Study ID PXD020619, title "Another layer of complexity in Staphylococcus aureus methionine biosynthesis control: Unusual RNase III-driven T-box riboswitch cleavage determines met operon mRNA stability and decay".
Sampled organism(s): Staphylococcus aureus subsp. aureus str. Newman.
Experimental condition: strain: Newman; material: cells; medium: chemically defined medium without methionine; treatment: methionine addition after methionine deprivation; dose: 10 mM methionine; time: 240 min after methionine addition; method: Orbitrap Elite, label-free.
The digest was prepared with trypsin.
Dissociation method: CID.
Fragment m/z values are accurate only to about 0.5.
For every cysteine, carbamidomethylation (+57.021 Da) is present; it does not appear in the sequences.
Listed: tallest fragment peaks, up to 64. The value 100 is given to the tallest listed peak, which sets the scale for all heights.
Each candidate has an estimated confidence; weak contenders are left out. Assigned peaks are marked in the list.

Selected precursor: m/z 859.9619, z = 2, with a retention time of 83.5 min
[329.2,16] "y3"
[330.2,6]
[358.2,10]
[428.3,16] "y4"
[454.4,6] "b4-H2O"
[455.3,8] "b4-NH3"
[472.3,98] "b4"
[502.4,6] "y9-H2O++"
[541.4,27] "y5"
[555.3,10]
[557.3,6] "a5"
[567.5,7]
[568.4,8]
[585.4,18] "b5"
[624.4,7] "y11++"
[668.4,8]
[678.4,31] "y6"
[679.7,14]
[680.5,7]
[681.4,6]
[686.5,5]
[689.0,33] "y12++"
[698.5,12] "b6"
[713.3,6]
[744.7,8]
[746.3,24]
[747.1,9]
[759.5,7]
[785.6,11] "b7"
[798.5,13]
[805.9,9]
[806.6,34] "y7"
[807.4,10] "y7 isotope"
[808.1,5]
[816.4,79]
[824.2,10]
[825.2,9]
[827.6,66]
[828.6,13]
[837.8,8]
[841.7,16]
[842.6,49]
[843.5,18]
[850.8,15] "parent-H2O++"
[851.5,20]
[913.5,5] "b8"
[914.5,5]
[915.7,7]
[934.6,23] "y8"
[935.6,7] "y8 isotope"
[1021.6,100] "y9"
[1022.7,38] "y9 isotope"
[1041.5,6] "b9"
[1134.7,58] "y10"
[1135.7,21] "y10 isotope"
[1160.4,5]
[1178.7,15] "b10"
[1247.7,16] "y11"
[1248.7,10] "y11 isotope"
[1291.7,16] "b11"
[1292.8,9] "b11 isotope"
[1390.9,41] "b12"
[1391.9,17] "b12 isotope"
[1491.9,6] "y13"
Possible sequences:
1) NIDEIISQQHLVGPR, 99%
Mods: none
Calculated monoisotopic mass: 1717.9111 Da
Precursor error: -1.1 ppm
Protein match: Replication-associated recombination protein A (NWMN_1529, A0A0H3KD45)
Taxon: Staphylococcus aureus
Precursor neutral mass: 1717.909 Da